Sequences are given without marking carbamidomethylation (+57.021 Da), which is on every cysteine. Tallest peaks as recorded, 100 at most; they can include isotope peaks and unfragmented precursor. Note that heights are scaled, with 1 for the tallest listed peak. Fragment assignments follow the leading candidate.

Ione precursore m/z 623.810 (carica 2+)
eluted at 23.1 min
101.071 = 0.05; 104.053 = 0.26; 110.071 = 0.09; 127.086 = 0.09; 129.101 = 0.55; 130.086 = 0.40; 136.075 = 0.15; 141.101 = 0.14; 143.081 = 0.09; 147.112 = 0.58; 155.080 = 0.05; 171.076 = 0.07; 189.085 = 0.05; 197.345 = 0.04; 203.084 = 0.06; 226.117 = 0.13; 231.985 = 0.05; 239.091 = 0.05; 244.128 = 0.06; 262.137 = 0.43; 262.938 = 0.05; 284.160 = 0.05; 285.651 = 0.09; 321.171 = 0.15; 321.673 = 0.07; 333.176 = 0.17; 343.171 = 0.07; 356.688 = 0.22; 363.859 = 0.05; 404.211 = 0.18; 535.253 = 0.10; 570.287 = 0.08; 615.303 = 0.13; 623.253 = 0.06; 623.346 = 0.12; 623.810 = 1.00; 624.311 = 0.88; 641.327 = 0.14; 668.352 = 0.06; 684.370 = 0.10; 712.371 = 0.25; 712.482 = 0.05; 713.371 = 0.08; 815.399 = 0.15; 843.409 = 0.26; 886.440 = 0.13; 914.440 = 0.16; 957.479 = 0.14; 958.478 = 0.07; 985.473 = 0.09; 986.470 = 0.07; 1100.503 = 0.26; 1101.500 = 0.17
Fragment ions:
| m/z | ion |
|---|---|
| 147.112 | y1 +K |
| 262.137 | y2 +D |
| 333.176 | y3 +A |
| 404.211 | y4 +A |
| 535.253 | y5 +M |
| 343.171 | b3 +RGE |
| 570.287 | b5 +VQ |
| 641.327 | b6 +A |
| 321.171 | b6^2+ |
| 712.371 | b7 +A |
| 356.688 | b7^2+ |
| 843.409 | b8 +M |
| 914.440 | b9 +A |
| 985.473 | b10 +A |
| 1100.503 | b11 +D |
| 129.101 | y1-H2O |
| 130.086 | y1-NH3 |
| 244.128 | y2-H2O |
| 886.440 | y9-H2O |
| 684.370 | a7 |
| 615.303 | precursor-NH3^2+ |
| 623.810 | precursor^2+ |
| 143.081 | int AA |
| 203.084 | int AM |
| 101.071 | imm. Q |
| 104.053 | imm. M |
| 321.673 | b6^2+ 13C |
| 624.311 | precursor^2+ 13C |
| 713.371 | b7 13C |
| 986.470 | b10 13C |
| 1101.500 | b11 13C |
Peptide matches:
1) RGEVQAAMAADK [near certain]
Elemental formula: C50H87N17O18S; Matched intensity: 80%; Cleavages seen: 8 of 11; Precursor neutral mass: 1245.605 Da; Stretches of unproven order: R1-E3, V4-Q5

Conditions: enzyme=trypsin. Fragmentation: HCD; instrument: Q Exactive.